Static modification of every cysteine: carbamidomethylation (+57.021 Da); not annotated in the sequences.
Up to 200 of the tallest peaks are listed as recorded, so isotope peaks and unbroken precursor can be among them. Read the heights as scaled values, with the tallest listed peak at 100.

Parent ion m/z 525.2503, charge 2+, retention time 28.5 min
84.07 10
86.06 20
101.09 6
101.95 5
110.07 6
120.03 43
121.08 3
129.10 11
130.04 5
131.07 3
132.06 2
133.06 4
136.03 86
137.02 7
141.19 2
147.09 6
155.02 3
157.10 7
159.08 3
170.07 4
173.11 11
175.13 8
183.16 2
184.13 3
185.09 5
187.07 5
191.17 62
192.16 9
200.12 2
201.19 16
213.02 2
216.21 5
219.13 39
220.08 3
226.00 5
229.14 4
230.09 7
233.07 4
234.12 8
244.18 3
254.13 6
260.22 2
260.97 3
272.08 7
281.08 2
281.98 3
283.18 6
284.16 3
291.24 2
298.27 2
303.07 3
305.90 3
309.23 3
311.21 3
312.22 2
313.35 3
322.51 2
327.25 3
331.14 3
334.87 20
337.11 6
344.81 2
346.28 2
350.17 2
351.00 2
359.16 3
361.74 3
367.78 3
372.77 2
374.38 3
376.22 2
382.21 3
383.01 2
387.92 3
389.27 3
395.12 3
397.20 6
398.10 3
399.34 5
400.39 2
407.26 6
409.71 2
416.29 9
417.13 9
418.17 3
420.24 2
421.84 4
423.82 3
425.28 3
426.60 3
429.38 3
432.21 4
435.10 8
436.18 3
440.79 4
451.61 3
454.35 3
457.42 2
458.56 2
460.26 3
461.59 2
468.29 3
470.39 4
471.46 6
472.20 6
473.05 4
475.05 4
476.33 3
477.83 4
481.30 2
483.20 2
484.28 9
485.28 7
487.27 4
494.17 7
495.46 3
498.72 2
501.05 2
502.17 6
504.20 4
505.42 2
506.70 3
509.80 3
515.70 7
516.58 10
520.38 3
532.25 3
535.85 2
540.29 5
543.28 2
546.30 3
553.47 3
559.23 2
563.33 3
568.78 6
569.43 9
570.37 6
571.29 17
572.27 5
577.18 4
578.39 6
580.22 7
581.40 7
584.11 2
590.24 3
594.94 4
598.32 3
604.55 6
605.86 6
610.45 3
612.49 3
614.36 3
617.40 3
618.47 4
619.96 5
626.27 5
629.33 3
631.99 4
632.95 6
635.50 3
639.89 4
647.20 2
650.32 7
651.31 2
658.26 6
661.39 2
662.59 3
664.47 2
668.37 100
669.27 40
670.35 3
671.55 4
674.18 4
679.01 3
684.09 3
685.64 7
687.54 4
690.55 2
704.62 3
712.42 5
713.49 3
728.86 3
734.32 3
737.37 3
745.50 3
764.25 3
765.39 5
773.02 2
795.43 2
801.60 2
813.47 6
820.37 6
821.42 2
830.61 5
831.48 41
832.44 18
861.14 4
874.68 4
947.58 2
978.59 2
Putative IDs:
1. AFYPSSYSK (firm, 99%)
Modified residues: none | Formula: C50H68N10O15 | Monoisotopic mass: 1048.4866 Da | Precursor error: -0.5 ppm | Backbone bonds with an ion: 7 of 8 | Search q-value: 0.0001 | Protein: DnaJ family Sec63 protein (TGME49_260630, S8F1F1) | Organism: Toxoplasma gondii | Observed mass: 1048.486 Da | Stretches of unproven order: A1-F2
Fragment assignments: y6 = 668.37; imm Y = 136.03; a2 = 191.17; imm F = 120.03; y7 = 831.48; y6 isotope = 669.27; b2 = 219.13; y6²⁺ = 334.87; y7 isotope = 832.44; y5 = 571.29; b2-H2O = 201.19; y1-H2O = 129.10; precursor-H2O²⁺ = 516.58; y7²⁺ = 416.29; y4 = 484.28; y2 = 234.12; y1 = 147.09; y3 = 397.20; y5 isotope = 572.27; b3 = 382.21

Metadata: In terms of species, the sample is from Toxoplasma gondii. Proteolysis: trypsin. The experiment used Orbitrap Eclipse as its mass spectrometer. MS2 resolution: low (0.5 m/z tolerance).